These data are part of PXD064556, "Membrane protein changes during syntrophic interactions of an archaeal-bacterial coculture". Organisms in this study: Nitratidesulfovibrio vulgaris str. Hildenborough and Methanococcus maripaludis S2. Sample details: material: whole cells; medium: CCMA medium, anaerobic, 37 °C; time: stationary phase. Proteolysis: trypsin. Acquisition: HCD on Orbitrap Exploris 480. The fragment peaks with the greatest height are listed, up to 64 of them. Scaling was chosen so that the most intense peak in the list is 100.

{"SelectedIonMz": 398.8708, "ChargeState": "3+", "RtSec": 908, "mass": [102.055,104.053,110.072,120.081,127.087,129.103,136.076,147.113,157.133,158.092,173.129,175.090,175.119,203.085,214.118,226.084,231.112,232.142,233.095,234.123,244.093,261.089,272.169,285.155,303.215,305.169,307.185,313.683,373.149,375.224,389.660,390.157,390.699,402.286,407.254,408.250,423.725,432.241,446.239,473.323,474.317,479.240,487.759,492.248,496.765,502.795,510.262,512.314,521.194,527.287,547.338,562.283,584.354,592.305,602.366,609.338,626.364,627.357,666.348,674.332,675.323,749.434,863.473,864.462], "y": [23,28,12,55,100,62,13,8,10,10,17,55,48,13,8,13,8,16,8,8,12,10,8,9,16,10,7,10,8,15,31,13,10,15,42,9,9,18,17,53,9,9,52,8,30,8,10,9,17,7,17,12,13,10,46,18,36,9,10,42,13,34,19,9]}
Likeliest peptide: AMENFEAVKR
Estimated confidence: 0.99
Molecular formula: C51H83N15O16S
Theoretical neutral mass: 1193.5863 Da
Error: +3.6 ppm
Intensity explained: 47%
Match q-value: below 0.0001
Taxon: Methanococcus maripaludis
Residues the ladder does not order: none
Identified fragments: 102.055 imm. E | 104.053 imm. M | 120.081 imm. F | 158.092 y1-NH3 | 175.090 a2 | 175.119 y1 | 203.085 b2 | 226.084 EN-H2O internal | 233.095 ME-CO internal | 244.093 EN internal | 261.089 ME internal | 303.215 y2 | 375.224 y6²⁺ | 402.286 y3 | 423.725 y7-NH3²⁺ | 432.241 y7²⁺ | 473.323 y4 | 487.759 y8-H2O²⁺ | 496.765 y8²⁺ | 562.283 y9²⁺ | 584.354 y5-H2O | 602.366 y5 | 749.434 y6 | 863.473 y7